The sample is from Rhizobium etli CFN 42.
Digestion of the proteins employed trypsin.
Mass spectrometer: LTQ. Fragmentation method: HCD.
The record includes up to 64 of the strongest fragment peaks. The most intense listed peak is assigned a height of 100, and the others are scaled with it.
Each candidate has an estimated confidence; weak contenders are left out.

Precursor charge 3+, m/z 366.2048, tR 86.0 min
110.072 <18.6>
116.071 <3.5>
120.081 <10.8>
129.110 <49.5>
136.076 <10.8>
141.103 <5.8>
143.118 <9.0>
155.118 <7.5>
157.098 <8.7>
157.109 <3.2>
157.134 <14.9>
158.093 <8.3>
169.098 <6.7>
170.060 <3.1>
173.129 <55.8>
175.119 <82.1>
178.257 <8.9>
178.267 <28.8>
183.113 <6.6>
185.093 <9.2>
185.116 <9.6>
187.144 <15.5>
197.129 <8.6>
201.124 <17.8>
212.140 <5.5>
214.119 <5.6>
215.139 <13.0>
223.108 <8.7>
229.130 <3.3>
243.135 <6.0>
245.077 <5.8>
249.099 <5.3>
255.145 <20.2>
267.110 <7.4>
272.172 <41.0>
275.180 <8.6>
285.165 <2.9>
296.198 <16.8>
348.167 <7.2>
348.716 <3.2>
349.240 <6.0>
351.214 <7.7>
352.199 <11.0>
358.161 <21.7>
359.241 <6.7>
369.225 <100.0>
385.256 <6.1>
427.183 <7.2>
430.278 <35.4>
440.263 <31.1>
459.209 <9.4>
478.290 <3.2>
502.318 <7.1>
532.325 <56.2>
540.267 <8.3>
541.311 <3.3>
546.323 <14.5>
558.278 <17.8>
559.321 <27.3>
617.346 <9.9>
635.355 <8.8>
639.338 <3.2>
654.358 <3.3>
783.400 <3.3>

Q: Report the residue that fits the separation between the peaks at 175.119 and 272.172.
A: Taking the difference yields 97.053, in agreement with proline (P), residue mass 97.053.

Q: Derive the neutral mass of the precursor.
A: Taking the proton mass 1.00728 off the m/z and then multiplying by 3 gives 1095.593 Da.

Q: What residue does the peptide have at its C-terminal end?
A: Arginine, i.e. R.

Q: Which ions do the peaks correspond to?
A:
m/z 175.119: y(1) +R
m/z 272.172: y(2) +P
m/z 369.225: y(3) +P
m/z 185.116: y(3)²⁺
m/z 440.263: y(4) +A
m/z 654.358: y(6) +DV
m/z 783.400: y(7) +E
m/z 201.124: b(2) +VT
m/z 558.278: b(5) +IED
m/z 157.109: y(1)-H2O
m/z 158.093: y(1)-NH3
m/z 255.145: y(2)-NH3
m/z 351.214: y(3)-H2O
m/z 352.199: y(3)-NH3
m/z 183.113: b(2)-H2O
m/z 296.198: b(3)-H2O
m/z 540.267: b(5)-H2O
m/z 639.338: b(6)-H2O
m/z 173.129: a(2)
m/z 141.103: int AP-CO
m/z 169.098: int AP
m/z 187.144: int TI-CO
m/z 197.129: int TI-H2O
m/z 215.139: int TI
m/z 243.135: int IE
m/z 245.077: int ED
m/z 358.161: int IED
m/z 459.209: int TIED

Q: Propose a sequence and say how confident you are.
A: VTIEDVAPPR
Confidence: confident, 99%

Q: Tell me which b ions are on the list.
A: b2 and b5.

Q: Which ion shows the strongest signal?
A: Peak m/z 369.225 -> y(3): the last 3 residues (PPR), charge 1+.